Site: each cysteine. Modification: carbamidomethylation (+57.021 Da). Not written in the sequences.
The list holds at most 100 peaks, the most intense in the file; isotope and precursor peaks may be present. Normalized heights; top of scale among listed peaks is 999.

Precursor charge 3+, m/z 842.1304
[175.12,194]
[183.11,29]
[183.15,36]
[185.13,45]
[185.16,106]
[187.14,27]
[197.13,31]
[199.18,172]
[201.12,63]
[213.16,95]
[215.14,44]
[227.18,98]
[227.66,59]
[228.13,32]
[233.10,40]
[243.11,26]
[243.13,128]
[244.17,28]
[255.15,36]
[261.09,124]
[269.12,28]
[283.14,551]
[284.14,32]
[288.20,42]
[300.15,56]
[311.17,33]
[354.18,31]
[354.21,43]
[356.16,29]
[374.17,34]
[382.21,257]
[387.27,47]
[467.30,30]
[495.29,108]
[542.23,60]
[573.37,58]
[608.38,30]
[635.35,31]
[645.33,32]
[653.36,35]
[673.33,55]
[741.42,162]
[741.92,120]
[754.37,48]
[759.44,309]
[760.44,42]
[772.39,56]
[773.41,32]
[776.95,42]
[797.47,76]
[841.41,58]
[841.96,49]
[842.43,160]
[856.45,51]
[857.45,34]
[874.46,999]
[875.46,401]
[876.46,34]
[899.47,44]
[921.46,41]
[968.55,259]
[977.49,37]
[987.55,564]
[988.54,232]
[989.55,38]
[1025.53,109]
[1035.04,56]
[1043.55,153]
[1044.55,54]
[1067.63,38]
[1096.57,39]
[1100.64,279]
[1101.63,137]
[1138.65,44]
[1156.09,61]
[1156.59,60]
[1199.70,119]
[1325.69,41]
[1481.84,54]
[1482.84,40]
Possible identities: {"EMLEGLVSLAPGQVLLDGESVVLR": "99%"}
Mods: none | Formula: C111H190N28O36S | Monoisotopic mass: 2523.3618 Da | Matched intensity: 78% | Bond coverage: 15 of 23 | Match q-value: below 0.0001 | From protein: Dihydroxyacetone kinase family protein (MXAN_0618, Q1DEN7) | Protein positions: 14-37 | Species: Myxococcus xanthus | Order not shown by the fragments: E1-M2, E4-L6, S8-L9, P11-Q13, G18-E19, S20-V21
Fragment ions: y8 874.46, y9 987.55, internal PGQ 283.14, y8 iso1 875.46, y7 759.44, y10 1100.64, internal PGQV 382.21, y1 175.12, internal LL-CO 199.18, y14++ 741.42, b10 1043.55, y10 iso1 1101.63, internal LE 243.13, b2 261.09, y14++ iso1 741.92, y11 1199.70, b10-H2O 1025.53, internal PGQVL 495.29, internal LV-CO 185.16, internal LL 227.18, internal LV 213.16, internal SL 201.12, b5-H2O 542.23, y5 573.37, b7 772.39, internal LEG 300.15, b6 673.33, b10 iso1 1044.55, y14 1481.84, y8-H2O 856.45, b7-H2O 754.37, y3 387.27, internal LA 185.13, internal LE-CO 215.14, y2 288.20, y7 iso1 760.44, y15++ 776.95, b13 1325.69, a2 233.10, y14 iso1 1482.84, y8-H2O iso1 857.45, b3 374.17, internal PGQ iso1 284.14, internal QV 228.13, a6 645.33, internal APGQ 354.18, internal PGQVLL 608.38, internal SL-H2O 183.11, b3-H2O 356.16

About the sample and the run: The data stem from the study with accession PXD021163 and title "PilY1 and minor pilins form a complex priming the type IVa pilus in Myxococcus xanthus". The sample comes from Myxococcus xanthus DK 1622. Sample conditions: strain: DK1622 derivative. The proteins underwent trypsin digestion. The mass spectrometer was Q Exactive.